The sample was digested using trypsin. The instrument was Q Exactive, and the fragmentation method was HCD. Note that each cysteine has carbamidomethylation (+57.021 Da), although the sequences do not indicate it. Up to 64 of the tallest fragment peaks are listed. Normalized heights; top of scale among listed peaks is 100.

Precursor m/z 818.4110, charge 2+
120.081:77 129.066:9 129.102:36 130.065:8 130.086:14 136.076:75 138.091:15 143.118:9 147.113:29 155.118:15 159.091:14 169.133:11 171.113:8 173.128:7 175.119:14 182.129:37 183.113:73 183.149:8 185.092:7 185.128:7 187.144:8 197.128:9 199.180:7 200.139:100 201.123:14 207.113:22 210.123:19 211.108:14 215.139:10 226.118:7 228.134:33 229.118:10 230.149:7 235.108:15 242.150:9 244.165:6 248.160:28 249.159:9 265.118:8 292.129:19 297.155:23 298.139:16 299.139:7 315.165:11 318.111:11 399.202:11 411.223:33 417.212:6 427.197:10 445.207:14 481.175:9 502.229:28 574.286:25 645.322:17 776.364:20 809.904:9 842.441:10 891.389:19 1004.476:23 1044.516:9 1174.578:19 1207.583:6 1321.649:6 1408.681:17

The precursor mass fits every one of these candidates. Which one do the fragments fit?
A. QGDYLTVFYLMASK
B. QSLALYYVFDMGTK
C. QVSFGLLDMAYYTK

C.

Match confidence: near certain, 99%
Ions assigned: y1 (147.113) | y2 (248.160) | y3 (411.223) | y4 (574.286) | y5 (645.322) | y6 (776.364) | y7 (891.389) | y8 (1004.476) | y10 (1174.578) | y11 (1321.649) | y12 (1408.681) | b2 (228.134) | b3 (315.165) | y1-H2O (129.102) | y1-NH3 (130.086) | y2-H2O (230.149) | b2-H2O (210.123) | b2-NH3 (211.108) | b3-H2O (297.155) | b3-NH3 (298.139) | b4-NH3 (445.207) | b5-NH3 (502.229) | b8-H2O (842.441) | b10-H2O (1044.516) | b11-H2O (1207.583) | a2 (200.139) | internal-GL-CO (143.118) | internal-GL (171.113) | internal-LD-CO (201.123) | internal-SF-CO (207.113) | internal-LD (229.118) | internal-SF (235.108) | internal-YT (265.118) | internal-SFG (292.129) | internal-DMA (318.111) | internal-DMAY (481.175) | immonium F (120.081) | immonium Y (136.076)